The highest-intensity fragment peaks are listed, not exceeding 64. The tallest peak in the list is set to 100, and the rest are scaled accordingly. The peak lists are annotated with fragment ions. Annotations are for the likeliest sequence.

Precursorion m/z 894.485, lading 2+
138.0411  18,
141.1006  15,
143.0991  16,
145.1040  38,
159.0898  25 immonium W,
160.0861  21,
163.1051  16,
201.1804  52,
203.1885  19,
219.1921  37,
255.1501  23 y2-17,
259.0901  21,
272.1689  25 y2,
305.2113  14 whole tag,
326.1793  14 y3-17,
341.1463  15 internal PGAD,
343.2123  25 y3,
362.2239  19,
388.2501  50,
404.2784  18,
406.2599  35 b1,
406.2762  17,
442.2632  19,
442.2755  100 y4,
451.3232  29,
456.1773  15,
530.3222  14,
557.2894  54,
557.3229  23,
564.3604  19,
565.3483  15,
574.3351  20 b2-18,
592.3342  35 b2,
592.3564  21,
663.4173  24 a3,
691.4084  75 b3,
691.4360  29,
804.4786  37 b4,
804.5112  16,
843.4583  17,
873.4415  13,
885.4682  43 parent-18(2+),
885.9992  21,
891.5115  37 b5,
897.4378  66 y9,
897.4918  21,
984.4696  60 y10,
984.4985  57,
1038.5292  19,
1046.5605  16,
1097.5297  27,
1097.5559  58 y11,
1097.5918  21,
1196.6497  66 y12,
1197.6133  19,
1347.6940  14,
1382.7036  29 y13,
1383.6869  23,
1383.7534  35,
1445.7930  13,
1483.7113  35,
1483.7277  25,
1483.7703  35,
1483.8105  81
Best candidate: [iTRAQ8plex]-TWVISPGADDVAPR
Assignment confidence: near certain, 99%
Runners-up: n/a
Cleavages seen: 8 of 13
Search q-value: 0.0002
Protein: Probable glutamyl endopeptidase, chloroplastic (Ahy_A06g027117, A0A445CMP0)
Protein positions: 545-558
Neutral mass: 1786.955 Da

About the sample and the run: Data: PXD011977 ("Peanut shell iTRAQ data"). The material is from Arachis hypogaea. Protein digestion was performed with trypsin. Spectra from TripleTOF 5600.